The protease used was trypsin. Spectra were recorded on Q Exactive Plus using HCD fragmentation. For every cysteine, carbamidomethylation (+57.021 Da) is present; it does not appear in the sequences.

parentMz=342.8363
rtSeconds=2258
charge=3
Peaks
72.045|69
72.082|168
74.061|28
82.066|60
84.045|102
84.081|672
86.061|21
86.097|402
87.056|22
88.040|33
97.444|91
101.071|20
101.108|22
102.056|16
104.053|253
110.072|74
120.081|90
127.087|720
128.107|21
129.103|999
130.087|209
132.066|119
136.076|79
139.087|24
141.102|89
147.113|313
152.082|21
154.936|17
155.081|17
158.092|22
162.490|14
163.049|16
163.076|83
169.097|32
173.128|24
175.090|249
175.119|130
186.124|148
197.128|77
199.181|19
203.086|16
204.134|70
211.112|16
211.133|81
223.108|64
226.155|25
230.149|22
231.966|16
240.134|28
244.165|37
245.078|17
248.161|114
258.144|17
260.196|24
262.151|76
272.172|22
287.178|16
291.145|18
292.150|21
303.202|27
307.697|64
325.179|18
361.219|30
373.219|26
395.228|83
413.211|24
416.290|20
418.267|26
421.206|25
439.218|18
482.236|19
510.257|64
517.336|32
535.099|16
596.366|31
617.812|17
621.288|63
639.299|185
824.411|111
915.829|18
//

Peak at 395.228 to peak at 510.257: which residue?
The distance between the peaks is 115.029, which fits the residue mass of aspartate (D), 115.027.

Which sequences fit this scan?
{"AMGKEDFTK": "99%"}

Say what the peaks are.
y1 (147.11), y1^2 (74.06), y2 (248.16), y3 (395.23), y4 (510.26), y5 (639.30), y7 (824.41), b2 (203.09), y1-18 (129.10), y1-17 (130.09), y2-18 (230.15), y5-18 (621.29), a2 (175.09), Imm-E-18 (84.05), Imm-K-17 (84.08), Imm-D (88.04), Imm-K (101.11), Imm-E (102.06), Imm-M (104.05), Imm-F (120.08)